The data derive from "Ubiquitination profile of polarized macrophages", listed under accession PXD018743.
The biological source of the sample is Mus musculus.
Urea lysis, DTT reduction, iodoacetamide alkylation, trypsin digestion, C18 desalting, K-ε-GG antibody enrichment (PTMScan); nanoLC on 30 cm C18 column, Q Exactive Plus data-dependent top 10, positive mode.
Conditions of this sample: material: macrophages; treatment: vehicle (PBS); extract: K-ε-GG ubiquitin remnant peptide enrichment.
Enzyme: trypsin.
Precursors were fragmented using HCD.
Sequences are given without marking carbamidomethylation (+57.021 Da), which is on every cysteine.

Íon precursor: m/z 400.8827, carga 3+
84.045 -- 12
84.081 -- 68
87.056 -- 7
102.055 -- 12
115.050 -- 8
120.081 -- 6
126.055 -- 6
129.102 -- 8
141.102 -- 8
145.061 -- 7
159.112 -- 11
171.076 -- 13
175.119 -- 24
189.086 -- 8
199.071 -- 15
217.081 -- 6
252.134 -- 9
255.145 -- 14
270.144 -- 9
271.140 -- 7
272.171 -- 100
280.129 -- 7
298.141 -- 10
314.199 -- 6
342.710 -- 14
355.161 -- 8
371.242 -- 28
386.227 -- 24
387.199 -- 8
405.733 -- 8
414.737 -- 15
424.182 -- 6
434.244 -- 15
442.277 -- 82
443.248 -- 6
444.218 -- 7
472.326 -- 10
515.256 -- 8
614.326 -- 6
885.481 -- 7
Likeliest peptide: ESVGSGK[GG]AVPR
Posterior probability: 99%
Lower-ranked matches: nothing close
Chemical formula: C49H85N17O18; Intensity explained: 64%; Precursor neutral mass: 1199.626 Da
Marked peaks: 84.045 -> imm E-H2O | 102.055 -> a1 | 145.061 -> int GS | 175.119 -> y1 | 189.086 -> a2 | 199.071 -> b2-H2O | 217.081 -> b2 | 255.145 -> y2-NH3 | 272.171 -> y2 | 298.141 -> b3-H2O | 342.710 -> y5 2+ | 355.161 -> b4-H2O | 371.242 -> y3 | 387.199 -> int SGK[GG] | 405.733 -> y7-H2O 2+ | 414.737 -> y7 2+ | 434.244 -> y8-H2O 2+ | 442.277 -> y4 | 443.248 -> y8 2+ | 444.218 -> int GSGK[GG] | 885.481 -> y8